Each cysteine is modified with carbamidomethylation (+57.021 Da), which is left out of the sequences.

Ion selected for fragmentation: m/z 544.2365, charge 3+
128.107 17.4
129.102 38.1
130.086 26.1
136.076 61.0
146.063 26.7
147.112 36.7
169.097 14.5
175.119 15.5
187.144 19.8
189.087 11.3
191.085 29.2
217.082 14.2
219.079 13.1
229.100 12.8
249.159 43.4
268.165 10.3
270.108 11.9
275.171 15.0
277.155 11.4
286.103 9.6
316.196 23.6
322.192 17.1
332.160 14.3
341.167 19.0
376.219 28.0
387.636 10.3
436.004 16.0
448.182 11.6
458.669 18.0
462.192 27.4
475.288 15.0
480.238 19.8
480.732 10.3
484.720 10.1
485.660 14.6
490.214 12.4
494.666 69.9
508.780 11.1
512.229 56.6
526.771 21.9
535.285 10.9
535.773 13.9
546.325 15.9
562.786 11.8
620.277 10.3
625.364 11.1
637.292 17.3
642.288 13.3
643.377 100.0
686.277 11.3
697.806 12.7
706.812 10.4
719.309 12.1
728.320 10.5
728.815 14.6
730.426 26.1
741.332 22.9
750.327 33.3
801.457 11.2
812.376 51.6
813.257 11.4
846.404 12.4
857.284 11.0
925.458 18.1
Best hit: MSESLDTADPAVTGAK plus a calcium ion in place of two protons (+37.947 Da), site not determined (probable)
Taxon: Mus musculus; Observed mass: 1629.688 Da
Assignments:
128.107 17.4 (?)
129.102 38.1 (y1-H2O)
130.086 26.1 (y1-NH3)
136.076 61.0 (?)
146.063 26.7 (?)
147.112 36.7 (y1)
169.097 14.5 (?)
175.119 15.5 (?)
187.144 19.8 (?)
189.087 11.3 (?)
191.085 29.2 (a2)
217.082 14.2 (?)
219.079 13.1 (b2)
229.100 12.8 (?)
249.159 43.4 (?)
268.165 10.3 (int. PAV)
270.108 11.9 (?)
275.171 15.0 (y3)
277.155 11.4 (?)
286.103 9.6 (?)
316.196 23.6 (?)
322.192 17.1 (y7++)
332.160 14.3 (?)
341.167 19.0 (?)
376.219 28.0 (y4)
387.636 10.3 (?)
436.004 16.0 (?)
448.182 11.6 (?)
458.669 18.0 (?)
462.192 27.4 (?)
475.288 15.0 (y5)
480.238 19.8 (?)
480.732 10.3 (?)
484.720 10.1 (?)
485.660 14.6 (?)
490.214 12.4 (?)
494.666 69.9 (?)
508.780 11.1 (?)
512.229 56.6 (?)
526.771 21.9 (?)
535.285 10.9 (?)
535.773 13.9 (?)
546.325 15.9 (y6)
562.786 11.8 (?)
620.277 10.3 (?)
625.364 11.1 (y7-H2O)
637.292 17.3 (?)
642.288 13.3 (y13++)
643.377 100.0 (y7)
686.277 11.3 (?)
697.806 12.7 (y14-H2O++)
706.812 10.4 (y14++)
719.309 12.1 (?)
728.320 10.5 (?)
728.815 14.6 (?)
730.426 26.1 (?)
741.332 22.9 (y15-H2O++)
750.327 33.3 (y15++)
801.457 11.2 (?)
812.376 51.6 (?)
813.257 11.4 (?)
846.404 12.4 (?)
857.284 11.0 (?)
925.458 18.1 (?)

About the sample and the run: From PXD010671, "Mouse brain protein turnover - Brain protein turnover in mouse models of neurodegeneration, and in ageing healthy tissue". The sample was obtained from Mus musculus. The sample: medium: heavy lysine (13C6-lysine) diet. Proteins were cut into peptides with trypsin. Instrument used: Q Exactive. Fragmentation used: HCD.